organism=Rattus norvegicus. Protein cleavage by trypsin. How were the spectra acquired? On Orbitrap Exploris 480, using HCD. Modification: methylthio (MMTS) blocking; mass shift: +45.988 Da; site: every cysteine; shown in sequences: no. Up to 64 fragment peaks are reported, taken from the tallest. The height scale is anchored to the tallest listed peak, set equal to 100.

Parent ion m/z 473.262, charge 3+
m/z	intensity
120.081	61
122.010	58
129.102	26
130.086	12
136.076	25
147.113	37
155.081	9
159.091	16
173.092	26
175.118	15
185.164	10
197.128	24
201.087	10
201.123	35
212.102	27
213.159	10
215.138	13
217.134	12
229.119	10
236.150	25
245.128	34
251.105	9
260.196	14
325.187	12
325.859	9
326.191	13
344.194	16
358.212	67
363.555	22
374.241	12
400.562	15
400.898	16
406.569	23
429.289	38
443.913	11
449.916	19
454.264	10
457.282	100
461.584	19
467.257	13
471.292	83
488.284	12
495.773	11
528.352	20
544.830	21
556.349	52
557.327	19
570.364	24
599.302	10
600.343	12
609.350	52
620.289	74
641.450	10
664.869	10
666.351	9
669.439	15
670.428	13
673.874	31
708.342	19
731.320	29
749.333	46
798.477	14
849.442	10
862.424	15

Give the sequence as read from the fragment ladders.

The uncharged mass of the precursor at m/z 473.262 (3+) is 1416.764 Da.

The y ladder begins at 19.018 (water plus a proton) and is read from the C-terminus:
y1 147.113: +128.095 = K
y2 260.196: +113.083 = L/I
y3 374.241: +114.045 = N
y4 471.292: +97.051 = P
y5 620.289: +148.997 = C(+45.99)
y6 749.333: +129.044 = E
y7 862.424: +113.091 = L/I
End of the y ladder to MH+: 555.35 = an unassigned stretch

Starting from a proton (1.007), the b series reads from the N-terminus:
b2 197.128: +196.121 = tentatively P + V, order unknown
b3 344.194: +147.066 = F
b4 457.282: +113.088 = L/I
b5 556.349: +99.067 = V
b6 669.439: +113.090 = L/I
b7 798.477: +129.038 = E

These singly charged ions give only part of the sequence: [196.121 Da]FLVLECPNLK. L = Leu or Ile.

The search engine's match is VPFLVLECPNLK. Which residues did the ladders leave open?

VP accounts for the 196.121 gap (calc. 196.121).
The peptide's calculated mass is 1416.751 Da.

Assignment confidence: 90%
Identified fragments:
120.08 F immonium
129.10 y1-H2O
130.09 y1-NH3
147.11 y1
185.16 int. LV-CO
197.13 b2
212.10 int. PN
213.16 int. LV
217.13 int. PF-CO
236.15 y4++
245.13 int. PF
260.20 y2
325.19 int. PNL
326.19 b3-H2O
344.19 b3
358.21 int. PFL
374.24 y3
429.29 a4
454.26 y4-NH3
457.28 b4
467.26 precursor-H2O+++
471.29 y4
528.35 a5
556.35 b5
570.36 int. PFLVL
620.29 y5
669.44 b6
731.32 y6-H2O
749.33 y6
798.48 b7
862.42 y7